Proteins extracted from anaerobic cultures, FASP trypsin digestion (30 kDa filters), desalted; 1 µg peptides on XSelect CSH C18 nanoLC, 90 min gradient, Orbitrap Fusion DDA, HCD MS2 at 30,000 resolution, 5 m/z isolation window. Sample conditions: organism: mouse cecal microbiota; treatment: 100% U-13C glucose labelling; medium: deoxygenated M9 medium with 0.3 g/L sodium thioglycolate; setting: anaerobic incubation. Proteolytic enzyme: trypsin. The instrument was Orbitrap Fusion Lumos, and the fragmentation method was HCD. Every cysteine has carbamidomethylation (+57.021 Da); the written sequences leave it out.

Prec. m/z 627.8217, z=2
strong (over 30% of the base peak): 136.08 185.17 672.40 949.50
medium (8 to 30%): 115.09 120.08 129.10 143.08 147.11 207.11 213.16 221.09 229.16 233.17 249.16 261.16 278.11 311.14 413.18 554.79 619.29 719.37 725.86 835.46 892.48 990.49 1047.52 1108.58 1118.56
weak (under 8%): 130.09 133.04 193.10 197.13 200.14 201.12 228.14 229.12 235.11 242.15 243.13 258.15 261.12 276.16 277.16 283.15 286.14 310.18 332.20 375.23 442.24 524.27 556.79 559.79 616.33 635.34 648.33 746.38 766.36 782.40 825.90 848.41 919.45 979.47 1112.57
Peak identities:
147.11  y1 +K
276.16  y2 +E
375.23  y3 +V
672.40  y6 +PSL
835.46  y7 +Y
892.48  y8 +G
949.50  y9 +G
1112.57  y10 +Y
556.79  y10 2+
143.08  b2 +AA
129.10  y1-H2O
130.09  y1-NH3
258.15  y2-H2O
115.09  a2
278.11  internal YGG
136.08  immonium Y
Candidate: AAYGGYPSLVEK (high)
Monoisotopic mass: 1253.6292 Da | Measured neutral mass: 1253.629 Da | Order not fixed by the main ion series: P7-L9